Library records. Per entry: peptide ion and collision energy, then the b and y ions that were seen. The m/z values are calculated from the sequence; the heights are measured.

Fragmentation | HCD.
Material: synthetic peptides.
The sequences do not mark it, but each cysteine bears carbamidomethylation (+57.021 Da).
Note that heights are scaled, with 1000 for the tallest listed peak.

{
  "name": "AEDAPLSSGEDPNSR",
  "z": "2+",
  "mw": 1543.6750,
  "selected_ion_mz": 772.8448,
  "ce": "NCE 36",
  "mzs": [175.119, 201.087, 262.151, 316.114, 376.194, 387.151, 473.247, 484.204, 579.773, 588.274, 717.316, 774.338, 861.370, 948.402, 1061.486, 1158.539, 1229.576, 1344.603],
  "intensities": [50, 193, 21, 404, 12, 41, 1000, 22, 52, 60, 24, 104, 185, 428, 115, 337, 19, 27],
  "assignment": ["y_1", "b_2", "y_2", "b_3", "y_3", "b_4", "y_4", "b_5", "y_11^2", "y_5", "y_6", "y_7", "y_8", "y_9", "y_10", "y_11", "y_12", "y_13"]
}

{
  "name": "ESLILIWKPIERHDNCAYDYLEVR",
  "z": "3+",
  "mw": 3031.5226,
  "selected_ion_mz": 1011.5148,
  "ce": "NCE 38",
  "mzs": [175.119, 217.082, 274.187, 330.166, 340.192, 403.230, 443.250, 516.314, 556.334, 679.377, 794.404, 855.886, 957.468, 1025.476, 1028.505, 1089.523, 1182.563, 1188.535, 1239.105, 1295.647, 1302.578, 1417.605, 1554.664],
  "intensities": [455, 367, 771, 933, 41, 75, 494, 50, 146, 1000, 63, 163, 81, 784, 64, 254, 542, 55, 319, 272, 356, 89, 132],
  "assignment": ["y_1", "b_2", "y_2", "b_3", "y_5^2", "y_3", "b_4", "y_4", "b_5", "y_5", "y_6", "y_13^2", "y_7", "y_16^2", "y_8", "y_17^2", "y_18^2", "y_9", "y_19^2", "y_20^2", "y_10", "y_11", "y_12"]
}

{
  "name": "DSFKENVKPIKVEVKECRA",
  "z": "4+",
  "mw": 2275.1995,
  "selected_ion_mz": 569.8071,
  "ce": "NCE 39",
  "mzs": [203.066, 332.166, 381.700, 406.187, 495.755, 535.229, 559.803, 600.333, 607.272, 616.345, 663.324, 664.871, 721.315, 728.919, 762.393, 820.384, 891.435, 990.504, 1118.599],
  "intensities": [273, 218, 266, 521, 279, 972, 811, 118, 164, 213, 941, 1000, 338, 189, 756, 209, 854, 696, 316],
  "assignment": ["b_2", "y_5^2", "y_6^2", "y_3", "y_8^2", "y_4", "y_9^2", "y_15^3", "b_5", "y_10^2", "y_5", "y_11^2", "b_6", "y_12^2", "y_6", "b_7", "y_7", "y_8", "y_9"]
}

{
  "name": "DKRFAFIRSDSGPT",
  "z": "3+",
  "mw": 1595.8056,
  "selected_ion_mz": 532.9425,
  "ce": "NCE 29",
  "mzs": [120.066, 217.118, 244.129, 274.140, 309.672, 361.172, 383.206, 400.230, 439.748, 517.798, 561.314, 618.336, 618.828, 662.344, 677.349, 690.855, 719.332, 739.381, 765.404, 832.416, 878.488, 979.484],
  "intensities": [4, 122, 1, 9, 1, 3, 5, 3, 3, 10, 12, 6, 63, 50, 63, 1000, 4, 2, 2, 3, 1, 1],
  "assignment": ["y_1", "y_2", "b_2", "y_3", "b_5^2", "y_4", "b_6^2", "b_3", "b_7^2", "b_8^2", "b_9^2", "b_5", "b_10^2", "b_11^2", "y_12^2", "b_12^2", "y_7", "b_13^2", "b_6", "y_8", "b_7", "y_9"]
}

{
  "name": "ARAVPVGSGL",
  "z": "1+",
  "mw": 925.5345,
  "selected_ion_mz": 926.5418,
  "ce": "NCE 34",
  "mzs": [228.146, 299.183, 333.177, 398.251, 432.245, 529.298, 628.366, 651.394, 795.447],
  "intensities": [98, 135, 48, 205, 73, 1000, 66, 56, 88],
  "assignment": ["b_2", "b_3", "y_4", "b_4", "y_5", "y_6", "y_7", "b_7", "b_9"]
}